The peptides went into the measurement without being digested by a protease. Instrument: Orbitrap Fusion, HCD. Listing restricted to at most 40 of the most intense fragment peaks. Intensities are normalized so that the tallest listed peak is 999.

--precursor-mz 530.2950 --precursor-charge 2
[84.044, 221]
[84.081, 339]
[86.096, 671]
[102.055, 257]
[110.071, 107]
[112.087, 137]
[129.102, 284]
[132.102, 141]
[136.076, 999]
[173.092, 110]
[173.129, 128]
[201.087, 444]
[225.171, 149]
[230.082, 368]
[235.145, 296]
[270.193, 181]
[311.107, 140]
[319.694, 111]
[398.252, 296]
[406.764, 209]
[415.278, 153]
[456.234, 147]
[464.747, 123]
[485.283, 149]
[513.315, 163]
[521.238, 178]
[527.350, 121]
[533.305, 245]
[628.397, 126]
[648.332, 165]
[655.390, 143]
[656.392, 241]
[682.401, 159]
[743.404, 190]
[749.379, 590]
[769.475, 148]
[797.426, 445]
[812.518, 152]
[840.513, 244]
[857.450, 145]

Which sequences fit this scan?
RLKDTENAI
Conf.: 98%
Also possible: none in contention

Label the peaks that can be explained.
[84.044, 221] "E-H2O immonium"
[84.081, 339] "K-NH3 immonium"
[86.096, 671] "L/I immonium"
[102.055, 257] "E immonium"
[110.071, 107] "?"
[112.087, 137] "R-NH3 immonium"
[129.102, 284] "?"
[132.102, 141] "y1+"
[136.076, 999] "?"
[173.092, 110] "?"
[173.129, 128] "?"
[201.087, 444] "?"
[225.171, 149] "?"
[230.082, 368] "?"
[235.145, 296] "?"
[270.193, 181] "b2+"
[311.107, 140] "?"
[319.694, 111] "?"
[398.252, 296] "?"
[406.764, 209] "?"
[415.278, 153] "?"
[456.234, 147] "b8-NH3++"
[464.747, 123] "b8++"
[485.283, 149] "?"
[513.315, 163] "b4+"
[521.238, 178] "?"
[527.350, 121] "?"
[533.305, 245] "?"
[628.397, 126] "?"
[648.332, 165] "?"
[655.390, 143] "?"
[656.392, 241] "?"
[682.401, 159] "?"
[743.404, 190] "b6+"
[749.379, 590] "?"
[769.475, 148] "?"
[797.426, 445] "?"
[812.518, 152] "?"
[840.513, 244] "?"
[857.450, 145] "b7+"